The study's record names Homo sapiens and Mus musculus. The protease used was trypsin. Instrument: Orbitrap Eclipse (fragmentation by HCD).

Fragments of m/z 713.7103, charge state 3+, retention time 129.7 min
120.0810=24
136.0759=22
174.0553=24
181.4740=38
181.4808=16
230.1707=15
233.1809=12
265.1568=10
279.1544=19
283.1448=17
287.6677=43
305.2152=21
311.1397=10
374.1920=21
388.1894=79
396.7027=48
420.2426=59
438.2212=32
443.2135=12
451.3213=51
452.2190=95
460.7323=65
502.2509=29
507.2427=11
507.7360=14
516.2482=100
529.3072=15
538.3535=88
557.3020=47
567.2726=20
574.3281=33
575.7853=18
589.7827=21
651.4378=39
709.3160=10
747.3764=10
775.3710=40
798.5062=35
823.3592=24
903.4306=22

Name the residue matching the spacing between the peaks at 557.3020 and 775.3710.
Taking the difference yields 218.0690, in agreement with tryptophan (W) with dioxidation, residue mass 218.0691.

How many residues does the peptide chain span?
11 amino acid residues.

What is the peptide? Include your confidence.
- (tmtpro)-DHW(diox)QQFYFLSK(tmtpro), high

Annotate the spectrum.
120.0810 immonium F; 136.0759 immonium Y; 279.1544 b2^2; 283.1448 int(FY-CO); 305.2152 cleaved tag; 311.1397 int(FY); 388.1894 b3^2; 420.2426 b1; 443.2135 b4-H2O^2; 451.3213 y1; 452.2190 b4^2; 507.2427 b5-H2O^2; 507.7360 b5-NH3^2; 516.2482 b5^2; 529.3072 a2; 538.3535 y2; 557.3020 b2; 589.7827 b6^2; 651.4378 y3; 747.3764 a3; 775.3710 b3; 798.5062 y4; 903.4306 b4

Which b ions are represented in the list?
b1, b2, b3, b4, b5 and b6.

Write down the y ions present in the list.
y1, y2, y3 and y4.